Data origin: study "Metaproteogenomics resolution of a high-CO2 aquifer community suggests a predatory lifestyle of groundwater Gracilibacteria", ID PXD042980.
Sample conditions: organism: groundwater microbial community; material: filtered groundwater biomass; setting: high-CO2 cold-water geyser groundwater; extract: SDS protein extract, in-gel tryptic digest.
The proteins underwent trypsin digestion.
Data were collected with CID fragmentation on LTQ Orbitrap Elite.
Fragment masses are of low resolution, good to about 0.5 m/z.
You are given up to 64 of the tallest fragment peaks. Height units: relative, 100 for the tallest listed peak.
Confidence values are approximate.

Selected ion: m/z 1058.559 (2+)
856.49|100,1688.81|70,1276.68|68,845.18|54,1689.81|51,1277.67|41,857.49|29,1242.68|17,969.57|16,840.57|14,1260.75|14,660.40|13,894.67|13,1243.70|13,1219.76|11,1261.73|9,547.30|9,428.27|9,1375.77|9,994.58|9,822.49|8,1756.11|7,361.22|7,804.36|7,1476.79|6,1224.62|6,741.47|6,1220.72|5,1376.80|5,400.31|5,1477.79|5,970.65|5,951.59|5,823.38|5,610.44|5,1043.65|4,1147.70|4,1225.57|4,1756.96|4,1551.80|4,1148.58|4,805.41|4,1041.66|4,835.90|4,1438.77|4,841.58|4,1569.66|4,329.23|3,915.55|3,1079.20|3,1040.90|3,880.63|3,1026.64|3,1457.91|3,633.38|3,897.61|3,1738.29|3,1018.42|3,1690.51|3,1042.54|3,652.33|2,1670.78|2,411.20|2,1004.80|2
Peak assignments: 361.22 y3+ +GER; 547.30 y4+ +W; 660.40 y5+ +L; 856.49 y7+ +PV; 969.57 y8+ +I; 1219.76 y10+ +YS; 610.44 y10++; 1276.68 y11+ +G; 1375.77 y12+ +V; 1476.79 y13+ +T; 1688.81 y15+ +PD; 845.18 y15++; 894.67 y16++ +V; 329.23 b3+ +TLN; 428.27 b4+ +V; 840.57 b8+; 897.61 b9+ +G; 1147.70 b11+ +YS; 1260.75 b12+ +I; 1756.11 b16+; 411.20 b4-NH3+; 822.49 b8-H2O+; 1043.65 b10-NH3+; 1242.68 b12-H2O+; 1438.77 b14-H2O+; 1551.80 b15-H2O+; 400.31 a4+; 841.58 b8+ iso1; 857.49 y7+ iso1; 970.65 y8+ iso1; 1220.72 y10+ iso1; 1243.70 b12-H2O+ iso1; 1261.73 b12+ iso1; 1277.67 y11+ iso1; 1376.80 y12+ iso1; 1477.79 y13+ iso1; 1689.81 y15+ iso1; 1756.96 b16+ iso1
Top candidate: TLNVPDTVGYSIPVLWGER
Estimated probability: 99%
Theoretical neutral mass: 2115.1001 Da
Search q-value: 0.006
Cleavage: one end was not made by the enzyme